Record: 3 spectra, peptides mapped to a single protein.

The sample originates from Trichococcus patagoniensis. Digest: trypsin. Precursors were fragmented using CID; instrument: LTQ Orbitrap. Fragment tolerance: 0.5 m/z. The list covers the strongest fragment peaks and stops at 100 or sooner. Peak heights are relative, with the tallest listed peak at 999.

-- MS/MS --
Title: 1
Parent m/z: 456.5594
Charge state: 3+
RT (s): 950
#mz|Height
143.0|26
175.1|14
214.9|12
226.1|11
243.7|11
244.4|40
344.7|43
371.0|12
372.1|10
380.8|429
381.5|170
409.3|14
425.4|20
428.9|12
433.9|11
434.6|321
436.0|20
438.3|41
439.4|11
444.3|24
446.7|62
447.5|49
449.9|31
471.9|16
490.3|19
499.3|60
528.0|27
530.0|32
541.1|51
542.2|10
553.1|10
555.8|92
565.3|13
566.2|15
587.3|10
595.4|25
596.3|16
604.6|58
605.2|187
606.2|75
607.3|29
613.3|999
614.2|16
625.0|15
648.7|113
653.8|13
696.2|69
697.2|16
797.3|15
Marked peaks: 434.6 y7^2, 499.3 y8^2 +E, 555.8 y9^2 +L, 613.3 y10^2 +D, 648.7 y11^2 +A, 143.0 b2 +AA, 438.3 b8^2, 605.2 y10-NH3^2
ID: AADLEC[Carbamidomethyl]SKQFAK
Certainty: very high

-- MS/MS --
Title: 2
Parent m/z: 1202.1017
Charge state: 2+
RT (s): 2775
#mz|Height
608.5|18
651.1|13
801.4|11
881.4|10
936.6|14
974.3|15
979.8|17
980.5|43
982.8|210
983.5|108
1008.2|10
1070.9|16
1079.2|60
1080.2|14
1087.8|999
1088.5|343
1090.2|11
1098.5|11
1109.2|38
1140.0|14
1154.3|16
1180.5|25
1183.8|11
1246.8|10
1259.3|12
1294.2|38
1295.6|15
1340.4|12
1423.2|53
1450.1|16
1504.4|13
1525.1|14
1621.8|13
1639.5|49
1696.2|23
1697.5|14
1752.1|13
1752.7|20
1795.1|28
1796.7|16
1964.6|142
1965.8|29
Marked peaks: 1180.5 y11, 1639.5 y15, 1752.7 y16 +L, 1964.6 y18 +PD, 982.8 y18^2, 1087.8 y20^2 +PL, 1965.8 y18 13C
ID: DIPLPDLDTENAEC[Carbamidomethyl]IVYAAGVK
Certainty: very high

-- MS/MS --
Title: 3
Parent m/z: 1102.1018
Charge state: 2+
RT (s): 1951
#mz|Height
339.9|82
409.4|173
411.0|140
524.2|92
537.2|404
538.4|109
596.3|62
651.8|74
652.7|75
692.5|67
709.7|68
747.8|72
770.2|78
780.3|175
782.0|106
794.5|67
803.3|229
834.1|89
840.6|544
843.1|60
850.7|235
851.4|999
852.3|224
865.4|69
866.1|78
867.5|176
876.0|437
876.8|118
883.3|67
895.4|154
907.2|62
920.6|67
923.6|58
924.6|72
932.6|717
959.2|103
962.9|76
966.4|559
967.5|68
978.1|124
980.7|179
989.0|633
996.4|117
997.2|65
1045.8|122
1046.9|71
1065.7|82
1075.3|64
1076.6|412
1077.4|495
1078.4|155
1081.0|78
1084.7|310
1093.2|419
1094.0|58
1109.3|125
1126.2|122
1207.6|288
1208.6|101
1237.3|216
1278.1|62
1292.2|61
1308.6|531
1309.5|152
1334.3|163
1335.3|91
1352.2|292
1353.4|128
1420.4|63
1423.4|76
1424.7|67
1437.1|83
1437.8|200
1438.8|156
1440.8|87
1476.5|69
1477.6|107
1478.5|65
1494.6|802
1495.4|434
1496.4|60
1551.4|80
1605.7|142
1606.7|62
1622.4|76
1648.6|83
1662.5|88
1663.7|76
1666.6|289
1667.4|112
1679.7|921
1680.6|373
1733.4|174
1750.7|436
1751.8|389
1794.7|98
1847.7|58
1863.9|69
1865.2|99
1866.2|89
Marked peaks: 537.2 y4, 780.3 y6 +QD, 851.4 y7 +A, 966.4 y8 +D, 1207.6 y10 +LQ, 1308.6 y11 +T, 1494.6 y13 +GE, 747.8 y13^2, 1679.7 y15 +GQ, 840.6 y15^2, 1750.7 y16 +A, 876.0 y16^2, 1863.9 y17 +I, 932.6 y17^2, 989.0 y18^2 +L, 1045.8 y19^2 +L, 524.2 b5, 895.4 b9, 996.4 b10 +T, 1077.4 y9-NH3, 1476.5 y13-H2O, 1477.6 y13-NH3, 1605.7 y14-NH3, 923.6 y17-H2O^2, 1093.2 parent-H2O^2, 538.4 y4 13C, 852.3 y7 13C, 967.5 y8 13C, 997.2 b10 13C, 1078.4 y9-NH3 13C, 1208.6 y10 13C, 1309.5 y11 13C, 1478.5 y13-NH3 13C, 1495.4 y13 13C, 1606.7 y14-NH3 13C, 1680.6 y15 13C, 1751.8 y16 13C
ID: ILLIAGQGETLQDAQDKAYR
Certainty: very high

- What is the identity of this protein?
  Phosphoribosylamine--glycine ligase (purD, A0A2T5IIJ8).

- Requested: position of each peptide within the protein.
  AADLECSKQFAK (97-108), DIPLPDLDTENAECIVYAAGVK (345-366), ILLIAGQGETLQDAQDKAYR (379-398).

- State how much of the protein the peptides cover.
  Coverage: 54 of 424 residues, 13%.